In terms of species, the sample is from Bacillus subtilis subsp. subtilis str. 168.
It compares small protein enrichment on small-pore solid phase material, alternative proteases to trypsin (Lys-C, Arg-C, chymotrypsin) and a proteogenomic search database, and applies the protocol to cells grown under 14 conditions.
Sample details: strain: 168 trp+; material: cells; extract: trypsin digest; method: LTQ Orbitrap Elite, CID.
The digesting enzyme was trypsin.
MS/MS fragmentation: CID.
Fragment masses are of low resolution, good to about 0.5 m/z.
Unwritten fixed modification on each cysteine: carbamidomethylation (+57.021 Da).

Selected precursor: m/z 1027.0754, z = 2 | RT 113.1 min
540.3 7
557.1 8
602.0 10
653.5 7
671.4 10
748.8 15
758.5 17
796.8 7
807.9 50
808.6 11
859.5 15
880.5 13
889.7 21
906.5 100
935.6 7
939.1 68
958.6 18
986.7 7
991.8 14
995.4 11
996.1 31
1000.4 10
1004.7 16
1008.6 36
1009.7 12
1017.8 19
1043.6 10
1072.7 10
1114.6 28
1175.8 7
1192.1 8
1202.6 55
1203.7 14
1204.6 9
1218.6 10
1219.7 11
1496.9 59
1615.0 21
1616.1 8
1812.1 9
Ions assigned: y7+ = 671.4, y8+ = 758.5, y9+ = 859.5, y10+ = 958.6, y12+ = 1114.6, y16+ = 1496.9, y16++ = 748.8, y19+ = 1812.1, y19++ = 906.5, y7-H2O+ = 653.5, b5-NH3+ = 540.3, b8-H2O+ = 808.6
Call: QIPAFPATIGVVTSPTGAAVR
Certainty: good
Monoisotopic mass: 2052.1368 Da; Error: -0.3 ppm; Intensity explained: 37%; Bond coverage: 7 of 20; Protein: Exodeoxyribonuclease 7 large subunit (xseA, P54521); Residues: 133-153; Taxon: Bacillus subtilis; Precursor neutral mass: 2052.136 Da; Stretches of unproven order: Q1-I2, P3-F5, P6-I9, G10-V11, P15-R21